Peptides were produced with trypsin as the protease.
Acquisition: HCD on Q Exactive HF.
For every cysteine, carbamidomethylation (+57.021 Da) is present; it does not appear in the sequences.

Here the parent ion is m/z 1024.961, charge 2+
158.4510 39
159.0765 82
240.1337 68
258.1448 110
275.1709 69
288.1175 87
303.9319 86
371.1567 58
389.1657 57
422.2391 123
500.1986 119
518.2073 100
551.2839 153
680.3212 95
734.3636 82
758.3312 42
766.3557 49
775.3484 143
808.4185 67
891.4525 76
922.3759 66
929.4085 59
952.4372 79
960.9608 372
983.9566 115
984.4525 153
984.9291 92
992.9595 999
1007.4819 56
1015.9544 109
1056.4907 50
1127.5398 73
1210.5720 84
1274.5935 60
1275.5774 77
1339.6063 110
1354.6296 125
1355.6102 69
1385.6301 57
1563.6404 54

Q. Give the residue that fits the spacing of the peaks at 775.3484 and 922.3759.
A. Measured gap 147.0275 versus residue mass 147.0354: a match to methionine (M) with oxidation.

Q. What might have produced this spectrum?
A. SAETEKEM(+15.99)ATM(+15.99)KEEFQK, probability 99%

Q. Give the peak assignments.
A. 159.08 b2, 258.14 y2-NH3, 275.17 y2, 288.12 b3, 371.16 b4-H2O, 389.17 b4, 422.24 y3, 500.20 b5-H2O, 518.21 b5, 551.28 y4, 680.32 y5, 734.36 y12-CH4SO++, 758.33 b7-NH3, 766.36 y12++, 775.35 b7, 808.42 y6, 891.45 y7-CH4SO, 922.38 b8, 992.96 parent-CH4SO++, 1015.95 parent-H2O++, 1056.49 y8, 1127.54 y9, 1210.57 y10-CH4SO, 1274.59 y10, 1385.63 y11-H2O

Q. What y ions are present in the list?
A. y2, y3, y4, y5, y6, y8, y9, y10 and y12.